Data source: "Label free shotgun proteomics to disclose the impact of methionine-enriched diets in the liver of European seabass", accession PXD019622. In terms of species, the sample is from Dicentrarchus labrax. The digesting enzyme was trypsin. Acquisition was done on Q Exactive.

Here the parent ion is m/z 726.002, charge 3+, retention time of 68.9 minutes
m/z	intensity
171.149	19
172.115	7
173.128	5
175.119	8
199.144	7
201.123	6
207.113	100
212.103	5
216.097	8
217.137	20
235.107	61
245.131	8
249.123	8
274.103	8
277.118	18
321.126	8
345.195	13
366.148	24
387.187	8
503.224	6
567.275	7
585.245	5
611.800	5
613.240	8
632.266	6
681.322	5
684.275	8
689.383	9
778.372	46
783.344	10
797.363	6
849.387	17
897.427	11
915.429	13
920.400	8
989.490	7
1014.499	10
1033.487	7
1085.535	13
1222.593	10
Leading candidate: SFMISADMAHAVHPNYQEK
Confidence: 0.99
Mods: none | Elemental formula: C95H142N26O29S2 | Monoisotopic mass: 2174.9877 Da | Intensity explained: 71% | Bonds covered: 10 of 18 | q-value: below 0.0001 | Protein match: Aspartyl aminopeptidase (dnpep, A0A8C4I9X2) | Position in protein: 370-388 | Protein's organism: Dicentrarchus labrax | Neutral mass: 2174.984 Da | Order not shown by the fragments: S1-F2, S5-A9, Y16-K19
Ion assignments:
ion	m/z
int IS-CO	173.128
int IS	201.123
a2	207.113
int PN	212.103
int MI-CO	217.137
b2	235.107
int MI	245.131
int SAD	274.103
b3	366.148
y3-NH3	387.187
int PNYQ	503.224
y4	567.275
y10++	611.800
int PNYQE	632.266
y5	681.322
y6	778.372
y14-NH3++	797.363
y15++	849.387
y7-H2O	897.427
y7	915.429
y8	1014.499
y9	1085.535
y10	1222.593